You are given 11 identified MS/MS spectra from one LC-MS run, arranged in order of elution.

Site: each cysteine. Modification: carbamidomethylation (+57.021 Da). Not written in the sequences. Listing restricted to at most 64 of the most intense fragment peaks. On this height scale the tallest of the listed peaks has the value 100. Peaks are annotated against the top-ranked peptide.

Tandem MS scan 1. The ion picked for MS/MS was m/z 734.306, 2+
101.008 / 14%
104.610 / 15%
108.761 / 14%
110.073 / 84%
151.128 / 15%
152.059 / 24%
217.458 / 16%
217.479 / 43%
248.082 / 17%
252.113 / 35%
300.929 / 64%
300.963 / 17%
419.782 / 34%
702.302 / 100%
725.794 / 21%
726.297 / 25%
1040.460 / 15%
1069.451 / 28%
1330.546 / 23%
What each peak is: y(8) 1069.451, y(10) +NM[Oxidation] 1330.546, b(2) +HN 252.113, parent-NH3(2+) 725.794, imm H 110.073, parent-NH3(2+) isotope 726.297
Call: HNM[Oxidation]SEEEYQER, probability 90%
Matched intensity: 36%
Bond coverage: 3 of 10
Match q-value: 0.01
From protein: tRNA uridine(34) hydroxylase (ybfQ, A0A1D2JTH6)

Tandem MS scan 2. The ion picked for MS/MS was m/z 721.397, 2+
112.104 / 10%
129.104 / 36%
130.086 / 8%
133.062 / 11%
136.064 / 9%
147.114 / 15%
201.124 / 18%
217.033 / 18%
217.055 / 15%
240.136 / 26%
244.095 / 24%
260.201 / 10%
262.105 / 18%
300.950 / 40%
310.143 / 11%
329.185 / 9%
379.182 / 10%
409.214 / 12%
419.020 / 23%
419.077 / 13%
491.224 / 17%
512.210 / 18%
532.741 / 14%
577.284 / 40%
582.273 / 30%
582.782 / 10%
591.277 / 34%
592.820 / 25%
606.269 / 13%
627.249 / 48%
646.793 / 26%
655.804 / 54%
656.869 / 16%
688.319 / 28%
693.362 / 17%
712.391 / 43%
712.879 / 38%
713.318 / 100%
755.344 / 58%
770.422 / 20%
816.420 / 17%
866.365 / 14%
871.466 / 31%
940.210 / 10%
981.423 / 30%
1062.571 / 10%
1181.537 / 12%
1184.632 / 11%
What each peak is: y(1) +K 147.114, y(2) +L 260.201, y(7) 770.422, y(8) +T 871.466, y(11) +AEL 1184.632, y(11)(2+) 592.820, y(12)(2+) +K 656.869, b(3) +EKA 329.185, y(1)-H2O 129.104, y(1)-NH3 130.086, b(2)-H2O 240.136, b(11)-H2O(2+) 582.782, parent-H2O(2+) 712.391, parent-NH3(2+) 712.879
Call: EKAELTHSANTLK, probability 99%
Matched intensity: 27%
Bond coverage: 7 of 12
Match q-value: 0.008
From protein: L-lactate dehydrogenase (ldhL, A0A2X0QLU9)

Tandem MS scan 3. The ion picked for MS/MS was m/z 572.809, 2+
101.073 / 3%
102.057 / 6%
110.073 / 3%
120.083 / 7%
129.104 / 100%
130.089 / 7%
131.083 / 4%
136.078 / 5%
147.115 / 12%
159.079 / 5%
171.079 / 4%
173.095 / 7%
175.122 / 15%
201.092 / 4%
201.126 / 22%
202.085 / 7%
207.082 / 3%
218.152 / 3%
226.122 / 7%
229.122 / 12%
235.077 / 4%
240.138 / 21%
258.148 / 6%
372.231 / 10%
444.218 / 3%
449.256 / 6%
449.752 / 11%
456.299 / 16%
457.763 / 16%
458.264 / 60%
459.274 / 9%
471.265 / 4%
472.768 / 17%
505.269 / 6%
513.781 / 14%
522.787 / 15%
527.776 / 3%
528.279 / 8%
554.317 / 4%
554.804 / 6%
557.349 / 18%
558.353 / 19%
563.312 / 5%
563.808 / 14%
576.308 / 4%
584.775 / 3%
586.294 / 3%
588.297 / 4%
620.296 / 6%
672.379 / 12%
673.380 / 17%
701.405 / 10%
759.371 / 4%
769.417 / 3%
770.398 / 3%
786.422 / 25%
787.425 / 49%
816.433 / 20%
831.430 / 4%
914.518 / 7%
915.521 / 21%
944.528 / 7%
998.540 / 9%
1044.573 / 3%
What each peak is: y(1) +R 175.122, y(4) +ANV 459.274, y(6) +EI 701.405, y(7) +D 816.433, y(8) +K 944.528, y(8)(2+) 472.768, b(2) +AE 201.092, b(4) +KD 444.218, a(2) 173.095, parent-H2O(2+) 563.808, imm E 102.057
Call: AEKDEIANVR, probability 90%
Matched intensity: 15%
Bond coverage: 5 of 9
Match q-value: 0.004
From protein: Chaperone protein ClpB (clpB, A0A2X0QM83)

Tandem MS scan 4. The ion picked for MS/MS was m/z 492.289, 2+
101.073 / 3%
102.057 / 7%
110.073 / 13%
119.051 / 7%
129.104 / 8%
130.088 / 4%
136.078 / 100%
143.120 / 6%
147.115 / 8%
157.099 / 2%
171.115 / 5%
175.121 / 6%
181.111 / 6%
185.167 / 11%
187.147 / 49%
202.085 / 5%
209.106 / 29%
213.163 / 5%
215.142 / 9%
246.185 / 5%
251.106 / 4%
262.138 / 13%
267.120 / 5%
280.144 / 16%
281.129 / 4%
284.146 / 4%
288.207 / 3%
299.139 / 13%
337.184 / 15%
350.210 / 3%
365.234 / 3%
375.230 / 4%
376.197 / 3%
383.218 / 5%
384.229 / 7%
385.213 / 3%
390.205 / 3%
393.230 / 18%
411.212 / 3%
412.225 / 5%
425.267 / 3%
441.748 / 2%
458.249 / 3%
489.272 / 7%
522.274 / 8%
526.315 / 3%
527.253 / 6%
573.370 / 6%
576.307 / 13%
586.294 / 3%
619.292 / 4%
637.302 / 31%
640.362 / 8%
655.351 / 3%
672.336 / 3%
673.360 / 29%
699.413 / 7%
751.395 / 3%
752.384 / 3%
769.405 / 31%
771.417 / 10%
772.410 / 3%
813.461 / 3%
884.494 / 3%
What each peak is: y(1) +K 147.115, y(3) +EN 390.205, y(4) +V 489.272, y(6) +PL 699.413, y(6)(2+) 350.210, y(7) +N 813.461, y(8) +A 884.494, b(2) +VA 171.115, y(1)-H2O 129.104, y(1)-NH3 130.088, a(2) 143.120, imm E 102.057
Call: VANPLVENK, probability 90%
Matched intensity: 10%
Bond coverage: 6 of 8
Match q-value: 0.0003
Likely also present: HAAIEDYPSNIDK, charge 3, m/z 491.58; its peaks: b(2) 209.106, b(3) 280.144, y(3) 375.230, b(4) 393.230, b(5) 522.274, y(5) 576.307, b(6) 637.302, y(6) 673.360

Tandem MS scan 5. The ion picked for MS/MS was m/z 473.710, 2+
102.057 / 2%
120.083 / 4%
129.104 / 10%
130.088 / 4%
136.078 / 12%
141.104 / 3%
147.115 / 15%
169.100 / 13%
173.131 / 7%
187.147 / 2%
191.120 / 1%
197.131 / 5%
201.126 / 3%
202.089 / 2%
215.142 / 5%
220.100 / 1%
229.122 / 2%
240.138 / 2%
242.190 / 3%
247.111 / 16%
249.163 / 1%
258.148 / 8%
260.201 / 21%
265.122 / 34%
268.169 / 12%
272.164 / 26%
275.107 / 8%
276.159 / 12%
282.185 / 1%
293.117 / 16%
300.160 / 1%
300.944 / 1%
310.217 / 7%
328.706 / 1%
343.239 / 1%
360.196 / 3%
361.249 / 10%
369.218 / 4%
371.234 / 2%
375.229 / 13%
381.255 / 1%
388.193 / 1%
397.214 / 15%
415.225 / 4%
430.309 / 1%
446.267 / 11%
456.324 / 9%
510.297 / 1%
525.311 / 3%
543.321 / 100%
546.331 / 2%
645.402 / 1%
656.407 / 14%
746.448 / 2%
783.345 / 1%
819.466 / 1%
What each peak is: y(1) +K 147.115, y(6) 783.345, y(1)-NH3 130.088, imm F 120.083, imm Y 136.078
Call: YDEMNFK, probability 90%
Matched intensity: 8%
Bond coverage: 2 of 6
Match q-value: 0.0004

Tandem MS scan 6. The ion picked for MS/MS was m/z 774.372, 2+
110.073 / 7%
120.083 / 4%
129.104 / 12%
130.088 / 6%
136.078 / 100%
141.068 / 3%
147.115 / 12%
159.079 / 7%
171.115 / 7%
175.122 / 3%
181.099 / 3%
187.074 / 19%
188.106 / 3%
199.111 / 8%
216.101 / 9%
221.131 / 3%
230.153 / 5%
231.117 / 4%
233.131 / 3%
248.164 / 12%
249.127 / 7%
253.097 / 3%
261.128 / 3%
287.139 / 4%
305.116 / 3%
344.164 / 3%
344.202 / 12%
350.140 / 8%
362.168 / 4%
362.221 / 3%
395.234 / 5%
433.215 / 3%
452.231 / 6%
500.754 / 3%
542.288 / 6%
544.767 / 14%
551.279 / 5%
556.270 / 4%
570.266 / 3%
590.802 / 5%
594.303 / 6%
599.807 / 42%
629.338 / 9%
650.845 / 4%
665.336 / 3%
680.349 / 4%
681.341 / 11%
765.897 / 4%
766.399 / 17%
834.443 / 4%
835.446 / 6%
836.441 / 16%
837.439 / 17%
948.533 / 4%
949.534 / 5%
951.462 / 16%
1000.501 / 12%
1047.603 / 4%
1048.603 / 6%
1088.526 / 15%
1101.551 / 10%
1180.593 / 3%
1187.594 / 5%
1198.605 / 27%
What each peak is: y(1) +K 147.115, y(2) +T 248.164, y(3) +F 395.234, y(5) +SF 629.338, y(6) +H 766.399, y(7) +A 837.439, y(8) +Y 1000.501, y(8)(2+) 500.754, y(9) +T 1101.551, y(9)(2+) 551.279, y(10) +P 1198.605, y(10)(2+) 599.807, y(11)(2+) +Y 681.341, b(2) +GE 187.074, b(3) +Y 350.140, y(1)-H2O 129.104, y(1)-NH3 130.088, y(2)-H2O 230.153, y(10)-H2O 1180.593, y(10)-H2O(2+) 590.802, a(2) 159.079, int PT-CO 171.115, int PT-H2O 181.099, int PT 199.111, int FT-CO 221.131, int FT-H2O 231.117, int YP-CO 233.131, int FT 249.127, int YP 261.128, int PTYA 433.215, imm H 110.073, imm F 120.083, imm Y 136.078
Call: GEYPTYAHSFFTK, probability 99%
Matched intensity: 68%
Bond coverage: 10 of 12
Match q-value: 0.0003
From protein: Glycoside hydrolase family 1 protein (CNY62_04770, A0A291C192)

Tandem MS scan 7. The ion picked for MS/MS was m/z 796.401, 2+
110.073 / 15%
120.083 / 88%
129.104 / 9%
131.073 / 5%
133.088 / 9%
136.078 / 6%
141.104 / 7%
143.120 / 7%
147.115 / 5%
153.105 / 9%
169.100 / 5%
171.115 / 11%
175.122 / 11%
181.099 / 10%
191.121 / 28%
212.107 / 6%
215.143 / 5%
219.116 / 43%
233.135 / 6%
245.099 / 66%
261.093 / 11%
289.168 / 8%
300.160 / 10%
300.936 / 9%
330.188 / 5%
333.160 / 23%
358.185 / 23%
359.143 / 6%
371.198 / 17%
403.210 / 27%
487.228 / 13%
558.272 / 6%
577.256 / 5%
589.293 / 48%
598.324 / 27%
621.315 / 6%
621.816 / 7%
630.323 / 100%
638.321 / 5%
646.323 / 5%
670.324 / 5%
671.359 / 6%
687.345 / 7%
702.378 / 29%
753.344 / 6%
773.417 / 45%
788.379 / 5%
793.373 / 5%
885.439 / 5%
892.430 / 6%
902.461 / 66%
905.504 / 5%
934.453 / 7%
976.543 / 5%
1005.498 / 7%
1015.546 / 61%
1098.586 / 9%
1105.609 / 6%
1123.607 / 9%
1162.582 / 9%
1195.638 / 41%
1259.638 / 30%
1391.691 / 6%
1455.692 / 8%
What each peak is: y(1) +R 175.122, y(2) +N 289.168, y(3) +N 403.210, y(4) +W 589.293, y(5) +L 702.378, y(6) +A 773.417, y(7) +E 902.461, y(8) +I 1015.546, y(9) +M[Oxidation] 1162.582, y(10) +P 1259.638, y(10)(2+) 630.323, y(11)(2+) +N 687.345, b(2) +FA 219.116, b(3) +N 333.160, b(5) +PM[Oxidation] 577.256, y(7)-NH3 885.439, y(9)-CH4SO 1098.586, y(10)-CH4SO 1195.638, y(10)-CH4SO(2+) 598.324, y(10)-H2O(2+) 621.315, a(2) 191.121, int NP 212.107, int PM[Oxidation] 245.099, int PM[Oxidation]I 358.185, int NPM[Oxidation] 359.143, int PM[Oxidation]IE 487.228, imm F 120.083, y(10)-H2O(2+) isotope 621.816
Call: FANPM[Oxidation]IEALWNNR, probability 99%
Matched intensity: 76%
Bond coverage: 11 of 12
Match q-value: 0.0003
From protein: Glucose-6-phosphate 1-dehydrogenase (zwf, A0A1D2LZM3)

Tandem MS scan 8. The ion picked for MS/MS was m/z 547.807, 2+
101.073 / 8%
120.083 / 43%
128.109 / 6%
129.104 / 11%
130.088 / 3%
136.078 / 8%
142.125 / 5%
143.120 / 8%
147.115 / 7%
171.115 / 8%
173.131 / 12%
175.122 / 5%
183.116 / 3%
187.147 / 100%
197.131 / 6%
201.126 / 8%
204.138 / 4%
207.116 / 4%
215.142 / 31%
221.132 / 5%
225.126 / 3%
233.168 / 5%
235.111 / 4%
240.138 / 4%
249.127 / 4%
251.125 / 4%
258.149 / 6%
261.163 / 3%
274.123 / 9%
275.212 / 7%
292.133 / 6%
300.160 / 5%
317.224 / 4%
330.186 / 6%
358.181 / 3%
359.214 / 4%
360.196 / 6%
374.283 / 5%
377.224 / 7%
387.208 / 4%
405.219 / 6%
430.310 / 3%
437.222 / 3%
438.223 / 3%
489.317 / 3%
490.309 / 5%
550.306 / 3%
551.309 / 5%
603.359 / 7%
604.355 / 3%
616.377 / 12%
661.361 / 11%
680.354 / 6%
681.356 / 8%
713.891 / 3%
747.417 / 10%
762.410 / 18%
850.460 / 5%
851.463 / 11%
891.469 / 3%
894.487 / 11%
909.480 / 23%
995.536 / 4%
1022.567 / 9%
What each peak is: y(1) +K 147.115, y(2) +G 204.138, y(3) +L 317.224, y(4) +L 430.310, y(6) +GE 616.377, y(7) +M 747.417, y(8) +F 894.487, y(9) +T 995.536, b(2) +VT 201.126, b(8) 891.469, y(1)-H2O 129.104, y(1)-NH3 130.088, b(2)-H2O 183.116, b(3)-H2O 330.186, a(2) 173.131, int GEL 300.160, imm F 120.083
Call: VTFMGELLGK, probability 99%
Matched intensity: 26%
Bond coverage: 8 of 9
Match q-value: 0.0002
Likely also present: TILGSFLFTGDDVKK, charge 3, m/z 547.64; its peaks: b(2) 215.142, y(2) 275.212, y(3) 374.283, y(6) 661.361, y(7) 762.410, y(8) 909.480, y(9) 1022.567

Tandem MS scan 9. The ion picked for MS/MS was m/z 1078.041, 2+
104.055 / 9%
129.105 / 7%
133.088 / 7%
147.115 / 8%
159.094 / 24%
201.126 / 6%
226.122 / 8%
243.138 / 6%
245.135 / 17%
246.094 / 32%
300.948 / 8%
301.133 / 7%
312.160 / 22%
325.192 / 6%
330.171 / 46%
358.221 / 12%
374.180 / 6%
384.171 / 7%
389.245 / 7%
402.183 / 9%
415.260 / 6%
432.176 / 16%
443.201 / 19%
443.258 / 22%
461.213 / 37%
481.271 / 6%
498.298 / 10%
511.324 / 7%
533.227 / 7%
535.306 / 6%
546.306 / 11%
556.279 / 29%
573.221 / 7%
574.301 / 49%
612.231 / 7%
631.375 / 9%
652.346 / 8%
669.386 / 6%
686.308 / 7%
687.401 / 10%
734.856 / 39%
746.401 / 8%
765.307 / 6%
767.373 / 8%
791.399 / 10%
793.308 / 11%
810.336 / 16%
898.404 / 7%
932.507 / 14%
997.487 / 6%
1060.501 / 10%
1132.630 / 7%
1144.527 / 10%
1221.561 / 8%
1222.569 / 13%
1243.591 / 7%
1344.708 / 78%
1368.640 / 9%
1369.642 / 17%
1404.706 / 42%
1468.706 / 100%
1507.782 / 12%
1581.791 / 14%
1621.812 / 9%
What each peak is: y(1) +K 147.115, y(6) 652.346, y(7) +D 767.373, y(8) +M 898.404, y(9) +V 997.487, y(10) +M[Oxidation] 1144.527, y(11) +V 1243.591, y(13) +PQ 1468.706, y(13)(2+) 734.856, y(14) +L 1581.791, y(14)(2+) 791.399, b(2) +IS 201.126, b(3) +E 330.171, b(4) +L 443.258, b(5) +M 574.301, y(1)-H2O 129.105, y(13)-CH4SO 1404.706, b(3)-H2O 312.160, a(4) 415.260, a(5) 546.306, int PQ 226.122, int EL 243.138, int LM 245.135, int PQV 325.192, int LML 358.221, int ELM 374.180, int SELM 461.213, imm M 104.055
Call: ISELMLPQVM[Oxidation]VMDMTATTK, probability 99%
Matched intensity: 53%
Bond coverage: 12 of 18
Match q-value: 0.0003

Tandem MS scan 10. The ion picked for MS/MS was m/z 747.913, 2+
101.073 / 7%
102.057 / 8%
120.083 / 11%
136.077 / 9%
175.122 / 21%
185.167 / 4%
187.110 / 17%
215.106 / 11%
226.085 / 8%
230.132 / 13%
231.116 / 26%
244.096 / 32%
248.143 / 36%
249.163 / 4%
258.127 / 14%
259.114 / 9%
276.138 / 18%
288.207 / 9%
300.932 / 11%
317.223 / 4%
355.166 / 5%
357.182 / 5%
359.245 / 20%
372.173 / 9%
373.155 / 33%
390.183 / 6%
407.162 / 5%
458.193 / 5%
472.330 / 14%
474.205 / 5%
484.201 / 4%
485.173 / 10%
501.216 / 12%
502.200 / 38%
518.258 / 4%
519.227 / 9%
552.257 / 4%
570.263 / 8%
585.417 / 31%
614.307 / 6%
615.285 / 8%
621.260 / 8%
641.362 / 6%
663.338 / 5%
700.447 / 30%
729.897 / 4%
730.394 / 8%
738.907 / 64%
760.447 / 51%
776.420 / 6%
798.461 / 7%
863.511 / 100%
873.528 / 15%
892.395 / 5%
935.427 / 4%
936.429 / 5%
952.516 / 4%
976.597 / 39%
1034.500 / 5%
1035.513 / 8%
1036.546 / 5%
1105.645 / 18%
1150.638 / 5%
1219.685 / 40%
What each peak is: y(1) +R 175.122, y(2) +I 288.207, y(3) +A 359.245, y(4) +L 472.330, y(5) +L 585.417, y(6) +D 700.447, y(7) +Y 863.511, y(8) +I 976.597, y(9) +E 1105.645, y(10) +N 1219.685, b(2) +QF 276.138, b(3) +N 390.183, b(4) +E 519.227, b(2)-H2O 258.127, b(2)-NH3 259.114, b(3)-H2O 372.173, b(3)-NH3 373.155, b(4)-H2O 501.216, b(4)-NH3 502.200, b(5)-H2O 614.307, b(5)-NH3 615.285, b(7)-H2O 892.395, a(1) 101.073, a(2) 248.143, parent-H2O(2+) 738.907, int NE-H2O 226.085, int NE 244.096, int NEI 357.182, imm E 102.057, imm F 120.083, imm Y 136.077
Call: QFNEIYDLLAIR, probability 99%
Matched intensity: 70%
Bond coverage: 10 of 11
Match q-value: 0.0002
Likely also present: HIEPWIEEAVVEMENDGIK, charge 3, m/z 746.71; its peaks: y(3) 317.223, b(5) 663.338, b(6) 776.420, y(8) 935.427, y(9) 1034.500

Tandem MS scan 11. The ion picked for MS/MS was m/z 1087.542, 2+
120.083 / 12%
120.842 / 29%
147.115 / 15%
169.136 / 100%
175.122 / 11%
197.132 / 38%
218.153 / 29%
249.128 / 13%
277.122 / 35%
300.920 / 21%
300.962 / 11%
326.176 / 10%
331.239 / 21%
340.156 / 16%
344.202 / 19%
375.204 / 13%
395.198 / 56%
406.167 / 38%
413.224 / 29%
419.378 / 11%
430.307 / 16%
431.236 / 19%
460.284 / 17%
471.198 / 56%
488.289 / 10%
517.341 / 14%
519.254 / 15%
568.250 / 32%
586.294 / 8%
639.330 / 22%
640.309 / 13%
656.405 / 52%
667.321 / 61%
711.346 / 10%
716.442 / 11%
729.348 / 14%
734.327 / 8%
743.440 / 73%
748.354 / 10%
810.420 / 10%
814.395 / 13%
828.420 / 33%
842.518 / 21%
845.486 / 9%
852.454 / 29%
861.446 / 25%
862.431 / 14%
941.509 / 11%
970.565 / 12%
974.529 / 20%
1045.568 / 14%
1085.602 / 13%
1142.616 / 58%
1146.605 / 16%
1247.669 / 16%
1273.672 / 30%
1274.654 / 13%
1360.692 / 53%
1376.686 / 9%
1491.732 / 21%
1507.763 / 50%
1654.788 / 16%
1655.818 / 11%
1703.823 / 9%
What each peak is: y(1) +K 147.115, y(2) +A 218.153, y(3) +I 331.239, y(4) +E 460.284, y(6) +PV 656.405, y(7) +S 743.440, y(8) +V 842.518, y(9) +Q 970.565, y(10) +D 1085.602, y(11) +G 1142.616, y(12) +M 1273.672, y(13) +S 1360.692, y(14) +F 1507.763, y(16)(2+) +PV 852.454, b(3) +[Gln->pyro-Glu]-QLD 340.156, b(4) +M 471.198, b(5) +P 568.250, b(6) +V 667.321, b(7) +F 814.395, a(2) 197.132, a(6) 639.330, int PVE 326.176, int PVF 344.202, int PVFS 431.236, imm F 120.083
Call: [Gln->pyro-Glu]-QLDMPVFSMGDQVSPVEIAK, probability 99%
Matched intensity: 51%
Bond coverage: 16 of 19
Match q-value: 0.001
From protein: Signal recognition particle protein (ffh, A0A1D2K7G6)

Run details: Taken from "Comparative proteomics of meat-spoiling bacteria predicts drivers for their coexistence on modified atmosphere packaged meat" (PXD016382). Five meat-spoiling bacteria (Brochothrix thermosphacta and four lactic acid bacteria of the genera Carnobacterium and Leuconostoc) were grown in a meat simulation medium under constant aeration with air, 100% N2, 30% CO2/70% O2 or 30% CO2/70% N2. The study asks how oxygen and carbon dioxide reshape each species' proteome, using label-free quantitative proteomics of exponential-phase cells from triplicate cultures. Enzymatic digestion was performed using trypsin. Mass spectrometer Q Exactive HF-X, fragmentation HCD.